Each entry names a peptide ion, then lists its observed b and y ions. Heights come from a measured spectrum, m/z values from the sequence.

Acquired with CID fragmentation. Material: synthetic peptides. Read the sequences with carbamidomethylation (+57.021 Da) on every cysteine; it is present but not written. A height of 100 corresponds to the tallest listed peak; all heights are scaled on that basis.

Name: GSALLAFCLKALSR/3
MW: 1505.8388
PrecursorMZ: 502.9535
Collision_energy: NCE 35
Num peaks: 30
145.061 1 b2+
175.119 1 y1+
188.121 1 y3++
216.098 5 b3+
223.640 1 y4++
262.151 2 y2+
287.687 2 y5++
329.182 17 b4+
344.229 1 y6++
375.235 5 y3+
424.245 18 y7++
442.266 27 b5+
446.272 31 y4+
497.779 27 y8++
513.303 15 b6+
531.294 16 b10++
533.297 70 y9++
566.813 6 b11++
574.367 2 y5+
589.839 100 y10++
623.355 2 b12++
646.381 19 y11++
660.372 8 b7+
666.871 1 b13++
681.900 19 y12++
687.451 3 y6+
820.402 1 b8+
933.486 2 b9+
1061.581 1 b10+
1132.618 1 b11+

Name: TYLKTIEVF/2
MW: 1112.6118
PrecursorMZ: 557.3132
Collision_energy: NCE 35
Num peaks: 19
166.086 15 y1+
265.118 37 b2+
265.155 37 y2+
368.716 1 y6++
378.202 7 b3+
394.197 6 y3+
425.239 5 b7++
425.258 5 y7++
474.774 45 b8++
506.297 3 b4+
507.281 3 y4+
607.345 2 b5+
608.329 3 y5+
720.429 14 b6+
736.424 14 y6+
849.472 100 b7+
849.508 100 y7+
948.540 83 b8+
1012.571 1 y8+

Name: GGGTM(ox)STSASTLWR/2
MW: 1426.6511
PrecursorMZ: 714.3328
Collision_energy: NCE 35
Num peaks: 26
273.119 4 b4+
361.198 51 y2+
420.155 11 b5+
461.243 7 y8++
474.282 28 y3+
507.187 5 b6+
575.330 40 y4+
578.277 15 y10++
608.234 10 b7+
628.801 19 y11++
657.311 18 y12++
662.362 100 y5+
685.822 12 y13++
695.266 15 b8+
733.399 64 y6+
766.304 13 b9+
820.431 90 y7+
853.336 6 b10+
921.479 50 y8+
954.383 10 b11+
1008.511 90 y9+
1067.467 16 b12+
1155.546 22 y10+
1253.547 14 b13+
1256.594 1 y11+
1313.615 1 y12+

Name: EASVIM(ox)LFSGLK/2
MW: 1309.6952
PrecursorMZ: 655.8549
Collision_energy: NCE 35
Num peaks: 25
201.087 3 b2+
260.197 6 y2+
288.119 3 b3+
317.218 22 y3+
387.187 8 b4+
404.250 62 y4+
406.223 1 y7++
462.765 20 y8++
500.271 8 b5+
512.299 8 y9++
551.319 59 y5+
555.815 26 y10++
591.334 5 y11++
647.307 41 b6+
664.403 43 y6+
760.391 9 b7+
811.438 100 y7+
907.459 12 b8+
924.522 95 y8+
994.491 7 b9+
1023.591 11 y9+
1051.513 4 b10+
1110.623 16 y10+
1164.597 21 b11+
1181.660 1 y11+

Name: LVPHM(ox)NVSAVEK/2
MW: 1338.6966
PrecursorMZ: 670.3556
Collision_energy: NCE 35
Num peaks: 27
213.160 1 b2+
276.155 1 y2+
373.706 1 y7++
375.224 1 y3+
446.261 1 y4+
447.223 1 y8++
447.271 1 b4+
483.247 1 b9++
515.753 2 y9++
532.781 7 b10++
533.293 1 y5+
564.279 100 y10++
594.307 1 b5+
597.303 1 b11++
613.814 1 y11++
632.361 1 y6+
708.350 1 b6+
746.404 1 y7+
807.418 1 b7+
893.440 2 y8+
894.450 1 b8+
965.487 1 b9+
1030.499 1 y9+
1064.556 1 b10+
1127.551 4 y10+
1193.598 1 b11+
1226.620 1 y11+

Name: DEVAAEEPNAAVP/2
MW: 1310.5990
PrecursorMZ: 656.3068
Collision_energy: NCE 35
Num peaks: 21
215.139 2 y2+
245.077 3 b2+
286.176 2 y3+
344.145 3 b3+
357.213 2 y4+
415.182 4 b4+
471.256 2 y5+
486.219 6 b5+
568.309 14 y6+
615.262 26 b6+
697.352 21 y7+
744.305 13 b7+
826.394 11 y8+
897.431 5 y9+
955.400 3 b9+
968.468 8 y10+
1026.438 3 b10+
1067.537 2 y11+
1097.475 14 b11+
1196.543 100 b12+
1196.579 100 y12+

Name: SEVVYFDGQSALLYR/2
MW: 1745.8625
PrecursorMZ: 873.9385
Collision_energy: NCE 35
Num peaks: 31
316.150 27 b3+
338.182 42 y2+
415.219 31 b4+
451.266 65 y3+
454.253 2 y8++
564.350 60 y4+
578.282 33 b5+
585.301 5 y10++
635.388 36 y5+
666.833 12 y11++
716.367 25 y12++
722.420 51 y6+
725.350 29 b6+
765.901 22 y13++
830.422 14 y14++
840.377 34 b7+
850.478 31 y7+
897.399 2 b8+
907.500 50 y8+
1022.527 81 y9+
1025.457 26 b9+
1112.490 24 b10+
1169.595 100 y10+
1183.527 23 b11+
1296.611 51 b12+
1332.658 98 y11+
1409.695 42 b13+
1431.727 20 y12+
1530.795 1 y13+
1572.758 25 b14+
1659.838 1 y14+

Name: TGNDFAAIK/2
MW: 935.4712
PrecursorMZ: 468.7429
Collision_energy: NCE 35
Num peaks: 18
147.113 15 y1+
159.076 20 b2+
260.197 17 y2+
273.119 6 b3+
275.173 1 y5++
331.234 21 y3+
388.146 25 b4+
389.708 21 y7++
402.271 23 y4+
418.219 4 y8++
535.215 5 b5+
549.340 48 y5+
606.252 6 b6+
664.366 55 y6+
677.289 10 b7+
778.409 100 y7+
790.373 22 b8+
835.431 26 y8+

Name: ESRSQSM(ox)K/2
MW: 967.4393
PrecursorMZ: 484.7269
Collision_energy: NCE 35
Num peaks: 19
147.113 12 y1+
217.082 21 b2+
255.123 58 y4++
294.148 29 y2+
298.639 6 y5++
338.156 19 b6++
373.183 8 b3+
376.690 15 y6++
381.180 6 y3+
411.674 100 b7++
420.206 43 y7++
460.215 29 b4+
509.239 6 y4+
588.274 14 b5+
596.271 12 y5+
675.306 35 b6+
752.372 13 y6+
822.341 45 b7+
839.404 24 y7+

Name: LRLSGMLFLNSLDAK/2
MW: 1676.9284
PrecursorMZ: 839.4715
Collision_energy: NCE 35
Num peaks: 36
270.192 3 b2+
333.177 11 y3+
383.277 4 b3+
386.231 1 b7++
446.261 11 y4+
454.248 2 y8++
470.309 5 b4+
516.307 2 b9++
527.330 5 b5+
533.293 15 y5+
573.329 3 b10++
576.310 1 y10++
616.845 10 b11++
647.336 24 y6+
648.337 7 y12++
658.370 18 b6+
673.387 7 b12++
704.879 8 y13++
730.900 14 b13++
760.420 24 y7+
766.419 11 b14++
771.455 38 b7+
782.929 7 y14++
907.488 19 y8+
918.523 35 b8+
1020.572 11 y9+
1031.607 55 b9+
1145.650 28 b10+
1151.613 3 y10+
1208.634 9 y11+
1232.682 10 b11+
1295.666 6 y12+
1345.766 20 b12+
1408.750 13 y13+
1460.793 100 b13+
1531.830 24 b14+